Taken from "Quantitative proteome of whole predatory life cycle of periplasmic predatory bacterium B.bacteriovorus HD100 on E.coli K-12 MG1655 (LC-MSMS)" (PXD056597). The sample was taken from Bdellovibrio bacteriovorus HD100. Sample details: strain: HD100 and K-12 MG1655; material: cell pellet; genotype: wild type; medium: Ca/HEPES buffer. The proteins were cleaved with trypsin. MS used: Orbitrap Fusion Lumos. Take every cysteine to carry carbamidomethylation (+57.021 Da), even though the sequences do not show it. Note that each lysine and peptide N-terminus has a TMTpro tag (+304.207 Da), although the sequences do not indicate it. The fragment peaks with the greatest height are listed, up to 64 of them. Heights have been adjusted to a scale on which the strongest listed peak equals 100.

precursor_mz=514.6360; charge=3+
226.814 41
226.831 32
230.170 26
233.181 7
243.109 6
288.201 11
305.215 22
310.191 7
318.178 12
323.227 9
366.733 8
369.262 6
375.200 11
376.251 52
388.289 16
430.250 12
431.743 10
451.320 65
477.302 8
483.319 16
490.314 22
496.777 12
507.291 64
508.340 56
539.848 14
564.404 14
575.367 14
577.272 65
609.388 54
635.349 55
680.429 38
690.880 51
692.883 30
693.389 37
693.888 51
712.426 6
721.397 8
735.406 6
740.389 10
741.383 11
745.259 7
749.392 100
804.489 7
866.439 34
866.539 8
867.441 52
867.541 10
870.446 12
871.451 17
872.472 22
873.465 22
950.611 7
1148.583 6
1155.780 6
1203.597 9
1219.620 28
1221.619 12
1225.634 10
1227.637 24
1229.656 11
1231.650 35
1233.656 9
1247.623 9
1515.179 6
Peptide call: AMQNLATGK (confident, 99%)
Formula: C54[13C]14H118N14[15N]4O19S
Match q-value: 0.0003
Source protein: Flagellar hook-basal body complex protein FliE (fliE, Q6MHX9)
Measured neutral mass: 1540.886 Da
Peak annotations:
m/z 451.320: y1
m/z 508.340: y2
m/z 609.388: y3
m/z 680.429: y4
m/z 376.251: b1
m/z 507.291: b2
m/z 635.349: b3
m/z 749.392: b4
m/z 721.397: a4
m/z 305.215: cleaved tag